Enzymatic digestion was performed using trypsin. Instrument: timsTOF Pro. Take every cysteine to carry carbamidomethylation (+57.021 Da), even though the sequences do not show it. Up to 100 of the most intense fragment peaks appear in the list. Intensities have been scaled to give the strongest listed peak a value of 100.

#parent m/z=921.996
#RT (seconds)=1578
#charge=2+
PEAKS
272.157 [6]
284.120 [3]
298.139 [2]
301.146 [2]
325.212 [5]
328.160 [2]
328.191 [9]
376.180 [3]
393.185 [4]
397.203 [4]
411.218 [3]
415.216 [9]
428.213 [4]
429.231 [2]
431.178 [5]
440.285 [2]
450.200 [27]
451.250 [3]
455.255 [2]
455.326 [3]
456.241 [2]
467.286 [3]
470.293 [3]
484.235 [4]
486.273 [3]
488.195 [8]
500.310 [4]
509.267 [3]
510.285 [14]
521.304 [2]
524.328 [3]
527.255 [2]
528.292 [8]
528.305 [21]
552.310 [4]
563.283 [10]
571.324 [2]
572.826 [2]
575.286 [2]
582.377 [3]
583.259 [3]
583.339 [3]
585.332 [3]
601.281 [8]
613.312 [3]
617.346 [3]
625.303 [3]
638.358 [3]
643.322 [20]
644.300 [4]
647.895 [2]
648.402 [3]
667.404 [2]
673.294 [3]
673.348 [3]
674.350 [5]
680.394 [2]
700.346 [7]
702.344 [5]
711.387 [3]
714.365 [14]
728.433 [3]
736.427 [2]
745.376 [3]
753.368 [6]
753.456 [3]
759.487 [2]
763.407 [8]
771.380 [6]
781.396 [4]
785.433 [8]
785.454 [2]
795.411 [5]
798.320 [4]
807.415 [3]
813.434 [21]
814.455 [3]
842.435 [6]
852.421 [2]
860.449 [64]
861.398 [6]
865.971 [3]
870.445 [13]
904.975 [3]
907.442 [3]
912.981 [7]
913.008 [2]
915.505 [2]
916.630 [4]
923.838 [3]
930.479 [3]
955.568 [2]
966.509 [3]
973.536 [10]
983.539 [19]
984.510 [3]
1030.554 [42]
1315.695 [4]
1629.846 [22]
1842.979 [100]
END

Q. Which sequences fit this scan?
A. {"LVDSLDGLGLPSLIGMDK": "99%"}

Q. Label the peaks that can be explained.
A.
b3+	328.191
y3+	393.185
b4-H2O+	397.203
b4+	415.216
internal-DSLD	431.178
y4+	450.200
a5+	500.310
b5-H2O+	510.285
b5+	528.305
y5+	563.283
b6+	643.322
b7+	700.346
y7+	763.407
a8+	785.433
b8-H2O+	795.411
y16-NH3++	807.415
b8+	813.434
y8-H2O+	842.435
y8+	860.449
b9+	870.445
precursor-H2O++	912.981
y9+	973.536
b10+	983.539
y10+	1030.554
y13+	1315.695
precursor+	1842.979

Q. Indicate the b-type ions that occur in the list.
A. b3, b4, b5, b6, b7, b8, b9 and b10.

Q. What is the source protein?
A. UTP--glucose-1-phosphate uridylyltransferase (Amuc_1741, B2UMK3), residues 405 to 422.